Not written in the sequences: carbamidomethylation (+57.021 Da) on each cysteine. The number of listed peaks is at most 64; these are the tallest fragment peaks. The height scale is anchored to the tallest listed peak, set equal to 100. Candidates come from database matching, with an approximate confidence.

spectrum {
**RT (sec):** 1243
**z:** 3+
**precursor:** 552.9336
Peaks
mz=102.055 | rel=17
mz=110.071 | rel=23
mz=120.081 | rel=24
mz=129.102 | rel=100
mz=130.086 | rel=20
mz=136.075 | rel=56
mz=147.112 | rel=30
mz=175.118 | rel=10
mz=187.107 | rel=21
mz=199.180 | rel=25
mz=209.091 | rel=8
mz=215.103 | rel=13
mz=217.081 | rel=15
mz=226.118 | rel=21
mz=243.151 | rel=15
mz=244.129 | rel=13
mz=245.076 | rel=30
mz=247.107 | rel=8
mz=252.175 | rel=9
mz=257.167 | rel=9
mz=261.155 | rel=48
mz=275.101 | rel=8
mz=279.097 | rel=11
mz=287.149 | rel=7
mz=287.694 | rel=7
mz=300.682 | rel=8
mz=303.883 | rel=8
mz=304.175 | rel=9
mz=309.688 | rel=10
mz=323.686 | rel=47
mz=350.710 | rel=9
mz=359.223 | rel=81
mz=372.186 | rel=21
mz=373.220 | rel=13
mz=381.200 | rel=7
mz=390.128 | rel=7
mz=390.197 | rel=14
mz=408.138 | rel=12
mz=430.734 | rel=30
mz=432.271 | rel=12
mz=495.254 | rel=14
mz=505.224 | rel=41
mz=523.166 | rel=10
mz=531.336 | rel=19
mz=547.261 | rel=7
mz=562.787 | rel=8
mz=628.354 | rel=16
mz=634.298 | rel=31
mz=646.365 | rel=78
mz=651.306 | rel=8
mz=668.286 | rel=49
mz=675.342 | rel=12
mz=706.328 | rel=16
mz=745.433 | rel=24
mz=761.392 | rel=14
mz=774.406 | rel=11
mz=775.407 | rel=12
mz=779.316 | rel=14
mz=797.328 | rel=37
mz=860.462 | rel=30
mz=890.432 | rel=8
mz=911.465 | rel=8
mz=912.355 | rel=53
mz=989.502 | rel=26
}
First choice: FRKVDVDEYDENK, probability 99%
PTMs: none
Calculated mass: 1655.7791 Da
Precursor error: -0.1 ppm
Bond coverage: 11 of 12
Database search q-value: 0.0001
Protein match: Actin-related protein 2/3 complex subunit 5 (ARPC5, O15511)
Protein's organism: Homo sapiens
Measured neutral mass: 1655.779 Da
Order not fixed by the main ion series: F1-R2
Marked peaks: 102.055 = Imm-E; 120.081 = Imm-F; 129.102 = y1-H2O; 130.086 = y1-NH3; 136.075 = Imm-Y; 147.112 = y1; 187.107 = int(VD-CO); 215.103 = int(VD); 217.081 = int(DE-CO); 244.129 = y2-NH3; 245.076 = int(DE); 257.167 = b4-H2O^2+; 261.155 = y2; 279.097 = int(YD); 287.149 = b2-NH3; 304.175 = b2; 323.686 = b5^2+; 372.186 = y3-H2O; 373.220 = b6^2+; 390.128 = int(DEY-H2O); 390.197 = y3; 408.138 = int(DEY); 430.734 = b7^2+; 432.271 = b3; 495.254 = b8^2+; 505.224 = y4; 523.166 = int(DEYD); 531.336 = b4; 547.261 = precursor-NH3^3+; 628.354 = b5-H2O; 634.298 = b10^2+; 646.365 = b5; 668.286 = y5; 745.433 = b6; 779.316 = y6-H2O; 797.328 = y6; 860.462 = b7; 912.355 = y7; 989.502 = b8

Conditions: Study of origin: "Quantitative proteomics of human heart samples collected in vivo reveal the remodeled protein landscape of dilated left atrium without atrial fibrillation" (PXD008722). Taxonomy: Homo sapiens. Proteins were digested with trypsin. Acquisition: HCD on Q Exactive.